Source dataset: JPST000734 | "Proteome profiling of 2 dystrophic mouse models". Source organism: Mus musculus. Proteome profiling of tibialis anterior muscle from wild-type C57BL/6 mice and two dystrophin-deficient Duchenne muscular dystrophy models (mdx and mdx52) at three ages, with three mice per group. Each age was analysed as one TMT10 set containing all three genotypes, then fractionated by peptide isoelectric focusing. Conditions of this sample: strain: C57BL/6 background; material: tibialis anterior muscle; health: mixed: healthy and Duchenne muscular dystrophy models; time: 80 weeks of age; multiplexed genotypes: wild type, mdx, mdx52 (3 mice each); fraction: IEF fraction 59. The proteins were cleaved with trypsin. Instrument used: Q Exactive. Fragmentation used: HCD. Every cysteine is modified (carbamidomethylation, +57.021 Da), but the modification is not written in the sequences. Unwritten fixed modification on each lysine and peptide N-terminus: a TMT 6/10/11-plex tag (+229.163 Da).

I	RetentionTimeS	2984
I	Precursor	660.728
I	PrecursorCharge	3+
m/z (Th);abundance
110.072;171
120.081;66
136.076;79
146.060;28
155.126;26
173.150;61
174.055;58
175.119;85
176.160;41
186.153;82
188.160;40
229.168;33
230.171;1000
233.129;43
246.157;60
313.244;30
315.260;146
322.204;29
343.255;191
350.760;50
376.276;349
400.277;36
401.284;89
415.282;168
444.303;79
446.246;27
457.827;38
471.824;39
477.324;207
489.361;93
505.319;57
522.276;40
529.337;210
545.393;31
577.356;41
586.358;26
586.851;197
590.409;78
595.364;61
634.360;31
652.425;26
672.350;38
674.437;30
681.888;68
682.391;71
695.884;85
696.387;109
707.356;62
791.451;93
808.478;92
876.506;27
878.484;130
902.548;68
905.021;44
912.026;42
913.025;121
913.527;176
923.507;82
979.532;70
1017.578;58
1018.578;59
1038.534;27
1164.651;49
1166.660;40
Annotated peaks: 230.171 [intact tag]; 376.276 [y1+]; 529.337 [b5++]; 477.324 [y2+]; 586.851 [b6++]; 343.255 [b1+]; 415.282 [b3++]; 315.260 [a1+]; 696.387 [b7++ iso1]; 791.451 [y4-NH3+]; 808.478 [y4+]; 695.884 [b7++]; 923.507 [y5+]; 590.409 [y3+]; 350.760 [b2++]; 471.824 [b4++]; 1038.534 [y6+]
Sequence: LKELDDW(+31.99)LTK
ID confidence: very likely
Could also be: none
Monoisotopic mass: 1979.1548 Da
Share of listed intensity explained: 53%
Bond coverage: 9 of 9
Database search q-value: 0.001
Observed mass: 1979.162 Da